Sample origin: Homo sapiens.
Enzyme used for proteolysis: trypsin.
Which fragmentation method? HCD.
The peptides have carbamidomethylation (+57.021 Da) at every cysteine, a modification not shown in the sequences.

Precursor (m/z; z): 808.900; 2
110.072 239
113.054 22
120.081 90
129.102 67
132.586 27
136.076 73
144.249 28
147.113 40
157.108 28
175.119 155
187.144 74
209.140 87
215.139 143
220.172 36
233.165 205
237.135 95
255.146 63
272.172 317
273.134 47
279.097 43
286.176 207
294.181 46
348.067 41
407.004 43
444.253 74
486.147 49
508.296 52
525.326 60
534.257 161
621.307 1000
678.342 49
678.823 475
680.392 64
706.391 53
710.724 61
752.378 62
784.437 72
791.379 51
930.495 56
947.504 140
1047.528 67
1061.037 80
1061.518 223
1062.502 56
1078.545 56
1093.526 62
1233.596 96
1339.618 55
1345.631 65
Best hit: LFN(deam)YMYSTAPRPR
P(correct): 99%
Calculated mass: 1615.7817 Da
From protein: [Pyruvate dehydrogenase (acetyl-transferring)] kinase isozyme 1, mitochondrial (PDK1, Q15118)
Species: Homo sapiens
Order not fixed by the main ion series: L1-F2, S7-A9, P10-R11
Annotated peaks: 120.08 F immonium, 136.08 Y immonium, 157.11 y1-H2O+, 175.12 y1+, 233.17 a2+, 255.15 y2-NH3+, 272.17 y2+, 279.10 int(N(deam)Y), 508.30 y4-NH3+, 525.33 y4+, 621.31 y10++, 678.82 y11++, 784.44 y7+, 947.50 y8+, 1061.52 y9-NH3+, 1078.55 y9+, 1339.62 y11-NH3+, 1345.63 b11+